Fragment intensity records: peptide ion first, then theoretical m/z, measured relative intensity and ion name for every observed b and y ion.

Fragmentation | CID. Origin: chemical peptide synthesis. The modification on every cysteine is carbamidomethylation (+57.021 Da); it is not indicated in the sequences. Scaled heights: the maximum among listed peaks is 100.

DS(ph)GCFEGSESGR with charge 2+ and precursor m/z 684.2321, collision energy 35
232.140 5 [y2]
283.033 2 [b2]
319.172 20 [y3]
448.215 17 [y4]
500.085 15 [b4]
514.709 3 [y9^2]
535.247 14 [y5]
543.219 7 [y10^2]
592.269 100 [y6]
626.719 74 [y11^2]
647.153 9 [b5]
721.311 45 [y7]
776.196 20 [b6]
833.217 3 [b7]
868.380 43 [y8]
920.249 3 [b8]
1028.410 3 [y9]
1049.292 5 [b9]
1085.432 6 [y10]
1136.324 2 [b10]
1193.345 1 [b11]

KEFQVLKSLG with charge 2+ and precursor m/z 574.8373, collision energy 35
189.123 5 [y2]
258.145 12 [b2]
259.171 4 [y5^2]
276.155 19 [y3]
372.734 1 [y7^2]
373.216 1 [b6^2]
404.250 40 [y4]
405.213 19 [b3]
437.263 6 [b7^2]
446.269 7 [y8^2]
480.779 37 [b8^2]
510.790 10 [y9^2]
517.334 49 [y5]
533.272 14 [b4]
537.321 63 [b9^2]
616.403 29 [y6]
632.340 44 [b5]
744.461 12 [y7]
745.424 100 [b6]
873.519 83 [b7]
891.530 44 [y8]
960.551 11 [b8]
1020.572 38 [y9]

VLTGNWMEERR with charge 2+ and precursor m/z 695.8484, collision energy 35
213.160 12 [b2]
314.207 29 [b3]
331.220 85 [y2]
360.677 2 [y5^2]
371.229 6 [b4]
453.716 25 [y6^2]
460.263 71 [y3]
485.272 10 [b5]
510.738 17 [y7^2]
539.248 56 [y8^2]
589.305 100 [y4]
608.793 10 [b10^2]
646.314 54 [y10^2]
671.351 23 [b6]
720.346 17 [y5]
802.392 10 [b7]
906.425 10 [y6]
931.434 17 [b8]
1020.468 6 [y7]
1060.477 92 [b9]
1077.489 12 [y8]
1178.537 10 [y9]
1216.578 81 [b10]